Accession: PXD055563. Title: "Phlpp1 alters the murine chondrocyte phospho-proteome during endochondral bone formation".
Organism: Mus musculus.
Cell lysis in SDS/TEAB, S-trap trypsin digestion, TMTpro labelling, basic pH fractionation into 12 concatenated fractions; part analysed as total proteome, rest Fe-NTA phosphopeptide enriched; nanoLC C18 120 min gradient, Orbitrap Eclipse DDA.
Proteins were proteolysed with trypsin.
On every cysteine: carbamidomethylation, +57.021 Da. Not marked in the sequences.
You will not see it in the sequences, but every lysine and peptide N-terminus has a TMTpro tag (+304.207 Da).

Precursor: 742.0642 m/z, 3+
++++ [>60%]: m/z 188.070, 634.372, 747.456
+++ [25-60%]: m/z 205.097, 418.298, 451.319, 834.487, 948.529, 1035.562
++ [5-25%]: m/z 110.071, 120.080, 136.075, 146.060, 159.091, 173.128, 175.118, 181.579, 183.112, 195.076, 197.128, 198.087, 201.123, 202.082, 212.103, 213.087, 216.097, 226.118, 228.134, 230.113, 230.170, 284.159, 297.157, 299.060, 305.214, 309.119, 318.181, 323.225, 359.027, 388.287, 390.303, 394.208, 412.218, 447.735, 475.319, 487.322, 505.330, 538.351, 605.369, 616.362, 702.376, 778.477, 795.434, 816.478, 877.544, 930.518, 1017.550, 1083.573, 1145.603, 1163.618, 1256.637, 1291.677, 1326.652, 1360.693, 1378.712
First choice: LSELSNSQQSVQTLSLW (confidence 99%)
Precursor error: +0.0 ppm; Intensity explained: 62%; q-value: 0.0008; Observed mass: 2223.171 Da; Cleavage: one end was not made by the enzyme; Residues the ladder does not order: V11-S15
Matched peaks:
159.091: W immonium
173.128: int LS-CO
183.112: int LS-H2O
198.087: int SQ-H2O
201.123: int LS
202.082: int SN
205.097: y1
212.103: int QT-H2O
216.097: int SQ
228.134: int VQ
230.113: int QT
305.214: whole tag
318.181: y2
390.303: a1
418.298: b1
487.322: b2-H2O
505.330: b2
616.362: b3-H2O
634.372: b3
747.456: b4
816.478: b5-H2O
834.487: b5
930.518: b6-H2O
948.529: b6
1017.550: b7-H2O
1035.562: b7
1145.603: b8-H2O
1163.618: b8
1291.677: b9
1360.693: b10-H2O
1378.712: b10